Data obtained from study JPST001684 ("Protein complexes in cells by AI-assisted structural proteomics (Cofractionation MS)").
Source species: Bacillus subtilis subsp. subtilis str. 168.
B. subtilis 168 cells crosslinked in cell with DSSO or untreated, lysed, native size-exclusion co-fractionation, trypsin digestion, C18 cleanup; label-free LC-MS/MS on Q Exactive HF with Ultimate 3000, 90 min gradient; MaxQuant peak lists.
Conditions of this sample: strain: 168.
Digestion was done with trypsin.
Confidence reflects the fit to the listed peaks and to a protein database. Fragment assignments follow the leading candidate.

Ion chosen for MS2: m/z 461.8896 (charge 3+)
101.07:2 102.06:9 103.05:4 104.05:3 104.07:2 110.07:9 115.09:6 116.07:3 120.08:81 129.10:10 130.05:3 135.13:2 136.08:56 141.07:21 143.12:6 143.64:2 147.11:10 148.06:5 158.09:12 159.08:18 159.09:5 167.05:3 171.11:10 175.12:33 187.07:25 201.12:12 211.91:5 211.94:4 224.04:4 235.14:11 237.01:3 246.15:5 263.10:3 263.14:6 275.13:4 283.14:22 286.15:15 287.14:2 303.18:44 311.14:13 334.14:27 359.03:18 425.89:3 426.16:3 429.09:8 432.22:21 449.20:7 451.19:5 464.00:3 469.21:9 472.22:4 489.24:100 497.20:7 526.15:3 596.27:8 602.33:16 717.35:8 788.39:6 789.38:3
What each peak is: y5 at 489.24; imm(F) at 120.08; imm(Y) at 136.08; y3 at 303.18; y1 at 175.12; b3 at 334.14; b2 at 187.07; int. FY-28 at 283.14; y4 at 432.22; a2 at 159.08; y6 at 602.33; int. FY at 311.14; y1-17 at 158.09; int. YV-28 at 235.14; int. VA at 171.11; imm(E) at 102.06; a4 at 469.21; y7 at 717.35; b5 at 596.27; int. YVAD at 449.20; b4 at 497.20; int. VA-28 at 143.12; y8 at 788.39; int. YV at 263.14; y2 at 246.15; y5-17 at 472.22; int. DFY at 426.16; int. DF at 263.10
First choice: ADFYVADIGEGAR
Est. probability: 0.99
Also possible: nothing close
Modified residues: none | Calculated monoisotopic mass: 1382.6466 Da | Bonds covered: 11 of 12 | Protein: Galactokinase (galK, P39574) | Residues: 373-385 | Stretches of unproven order: A1-D2